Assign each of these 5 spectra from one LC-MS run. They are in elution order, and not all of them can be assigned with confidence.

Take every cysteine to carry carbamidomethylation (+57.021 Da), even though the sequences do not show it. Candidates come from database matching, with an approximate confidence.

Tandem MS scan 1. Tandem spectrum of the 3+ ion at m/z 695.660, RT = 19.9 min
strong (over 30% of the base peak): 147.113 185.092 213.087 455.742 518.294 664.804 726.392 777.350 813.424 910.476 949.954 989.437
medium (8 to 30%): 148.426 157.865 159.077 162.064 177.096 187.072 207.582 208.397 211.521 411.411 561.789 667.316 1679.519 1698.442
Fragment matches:
147.113: y1
518.294: y5
726.392: y7
813.424: y8
910.476: y9
455.742: y9^2
949.954: y19^2
187.072: b2
159.077: a2
185.092: internal PS
213.087: internal DP
Candidates, best first:
* ADPSGPTHAEPDPSAHTQAAK - high, 90%
Formula: C87H133N27O33
Calculated monoisotopic mass: 2083.9559 Da
Source protein: ASPSCR1 tether for SLC2A4, UBX domain containing (aspscr1, A0A671TLF3)
Position in protein: 574-594
Neutral mass: 2083.958 Da
Stretches of unproven order: A1-D2, P3-D12, A15-H16, T17-A20

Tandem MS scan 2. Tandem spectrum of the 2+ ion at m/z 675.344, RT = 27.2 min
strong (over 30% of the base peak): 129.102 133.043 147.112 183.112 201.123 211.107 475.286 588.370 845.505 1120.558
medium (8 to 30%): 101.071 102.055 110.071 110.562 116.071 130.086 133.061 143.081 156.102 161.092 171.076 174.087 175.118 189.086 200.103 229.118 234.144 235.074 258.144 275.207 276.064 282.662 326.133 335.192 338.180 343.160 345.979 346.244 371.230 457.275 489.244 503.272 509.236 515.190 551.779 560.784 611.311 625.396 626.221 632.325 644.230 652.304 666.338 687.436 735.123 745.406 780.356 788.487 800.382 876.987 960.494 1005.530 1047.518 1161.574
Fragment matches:
147.112: y1
275.207: y2
346.244: y3
475.286: y4
588.370: y5
687.436: y6
788.487: y7
845.505: y8
1005.530: y9
503.272: y9^2
1120.558: y10
560.784: y10^2
229.118: b2
129.102: y1-H2O
130.086: y1-NH3
457.275: y4-H2O
551.779: y10-H2O^2
211.107: b2-H2O
326.133: b3-H2O
644.230: b6-H2O
102.055: a1
201.123: a2
258.144: internal GTV
276.064: internal DC
371.230: internal GTVL
133.043: imm(C(cam))
Candidates, best first:
* EVDCGTVLEAKK picked at isotope +1 - very high, 99%
Formula: C56H97N15O21S
Calculated monoisotopic mass: 1347.6704 Da
Source protein: Soluble scavenger receptor cysteine-rich domain-containing protein SSC5D (LOC115573554, A0A671VY82)
Position in protein: 70-81
Neutral mass: 1348.673 Da (M+1 peak)
Stretches of unproven order: E1-V2

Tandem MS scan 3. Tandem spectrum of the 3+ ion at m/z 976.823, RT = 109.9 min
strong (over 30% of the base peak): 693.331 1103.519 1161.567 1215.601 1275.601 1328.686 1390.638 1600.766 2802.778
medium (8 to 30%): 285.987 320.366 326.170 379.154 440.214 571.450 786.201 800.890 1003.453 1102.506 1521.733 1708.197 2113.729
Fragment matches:
693.331: y6
1161.567: y11
1275.601: y12
1390.638: y13
1600.766: y15
800.890: y15^2
1003.453: b9
1102.506: b10
1215.601: b11
1328.686: b12
326.170: internal PLD
440.214: internal PLDN
1103.519: b10 M+1
Candidates, best first:
* KMGLSNQDEVLLPLDNPSGNITGTVCR - high, 90%
Formula: C122H206N36O43S2
Calculated monoisotopic mass: 2927.4481 Da
Source protein: Uricase (uox, A0A671YRD6)
Position in protein: 267-293
Neutral mass: 2927.447 Da
Stretches of unproven order: K1-E9, P13-L14, P17-I21, T22-R27

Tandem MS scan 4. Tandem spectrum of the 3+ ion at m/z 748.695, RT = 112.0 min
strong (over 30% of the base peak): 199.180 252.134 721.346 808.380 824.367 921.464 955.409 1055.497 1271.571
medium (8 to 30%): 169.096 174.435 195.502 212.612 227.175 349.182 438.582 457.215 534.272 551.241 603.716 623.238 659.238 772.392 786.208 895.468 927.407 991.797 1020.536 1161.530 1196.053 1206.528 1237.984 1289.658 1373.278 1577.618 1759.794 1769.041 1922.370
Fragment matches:
349.182: y3
551.241: y5
721.346: y7
808.380: y8
921.464: y9
1020.536: y10
1289.658: y13
457.215: b4
824.367: b7
955.409: b8
1206.528: b11-H2O
927.407: a8
169.096: internal PA
Candidates, best first:
* RNAN[Deamidated]GYFMPATVISGISDSSR - moderate, 75%
* RN[Deamidated]ANGYFMPATVISGISDSSR - very low, 10%
Source protein: 2-aminomuconic semialdehyde dehydrogenase (ALDH8A1, A0A671W9X5)
Position in protein: 367-387
Neutral mass: 2243.063 Da

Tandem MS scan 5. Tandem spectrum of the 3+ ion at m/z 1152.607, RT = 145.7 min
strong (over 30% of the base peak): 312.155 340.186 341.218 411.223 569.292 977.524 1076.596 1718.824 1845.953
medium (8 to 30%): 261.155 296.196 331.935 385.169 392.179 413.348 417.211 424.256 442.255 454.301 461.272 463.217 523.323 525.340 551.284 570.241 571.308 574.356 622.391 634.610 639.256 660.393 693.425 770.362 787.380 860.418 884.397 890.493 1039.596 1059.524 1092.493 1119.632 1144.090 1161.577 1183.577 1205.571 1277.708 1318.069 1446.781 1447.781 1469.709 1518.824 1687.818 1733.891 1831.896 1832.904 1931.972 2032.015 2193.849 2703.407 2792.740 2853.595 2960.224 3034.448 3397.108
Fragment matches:
884.397: y8
1092.493: y10
1205.571: y11
1718.824: y16
1831.896: y17
2032.015: y19
385.169: b4
569.292: b6
551.284: b6-H2O
1277.708: b25-H2O^2
1832.904: y17 M+1
Candidates, best first:
* ASPEIAPVVQVVAYTVLPSETVIAHSADFSTEK - high, 90%
Formula: C156H247N37O51
Calculated monoisotopic mass: 3454.7872 Da
Neutral mass: 3454.799 Da
Stretches of unproven order: A1-E4, I5-A6, P7-Y14, T15-V16, P18-V22, A24-H25, S26-K33
Probably mixed in: NILIATGSEVTPFPGIPVDEESIVSSTGALSLNK, 3+, precursor 1152.61. Ions: y2 261.155, b3 341.218, b4 454.301, y4 461.272, b5 525.340, y5 574.356, y9 890.493, y10 977.524, y11 1076.596

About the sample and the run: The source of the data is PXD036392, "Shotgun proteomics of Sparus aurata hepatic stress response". The biological material was derived from Sparus aurata. Conditions of this sample: material: liver; trial: net handling; time: 45 days. Proteolysis was carried out with trypsin. The instrument was Q Exactive.